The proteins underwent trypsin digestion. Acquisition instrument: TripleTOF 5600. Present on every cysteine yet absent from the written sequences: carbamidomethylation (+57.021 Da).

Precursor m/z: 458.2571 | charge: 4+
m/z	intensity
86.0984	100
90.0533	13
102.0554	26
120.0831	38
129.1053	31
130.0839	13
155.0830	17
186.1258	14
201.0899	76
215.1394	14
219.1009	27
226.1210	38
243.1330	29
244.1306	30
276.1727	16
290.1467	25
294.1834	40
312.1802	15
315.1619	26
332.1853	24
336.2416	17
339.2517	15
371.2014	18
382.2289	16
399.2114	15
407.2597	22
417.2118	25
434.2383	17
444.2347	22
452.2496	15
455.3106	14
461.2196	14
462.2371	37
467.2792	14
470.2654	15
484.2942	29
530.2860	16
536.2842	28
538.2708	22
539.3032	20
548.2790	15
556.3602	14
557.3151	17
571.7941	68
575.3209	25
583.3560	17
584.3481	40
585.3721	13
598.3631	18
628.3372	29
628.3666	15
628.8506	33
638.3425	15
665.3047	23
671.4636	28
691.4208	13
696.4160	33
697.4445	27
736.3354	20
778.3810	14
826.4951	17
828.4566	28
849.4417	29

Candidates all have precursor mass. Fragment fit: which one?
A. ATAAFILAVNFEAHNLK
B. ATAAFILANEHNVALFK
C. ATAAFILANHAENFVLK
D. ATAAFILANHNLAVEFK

ATAAFILANEHNVALFK, listed as B.

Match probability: 90%
Identified fragments:
86.0984	L/I immonium
102.0554	E immonium
120.0831	F immonium
130.0839	y1-NH3
155.0830	b2-H2O
226.1210	b3-H2O
244.1306	b3
276.1727	y2-H2O
294.1834	y2
315.1619	b4
407.2597	y3
434.2383	a5
462.2371	b5
536.2842	y9^2+
557.3151	b6-H2O
571.7941	y10^2+
575.3209	b6
628.3372	y11^2+
691.4208	y6
828.4566	y7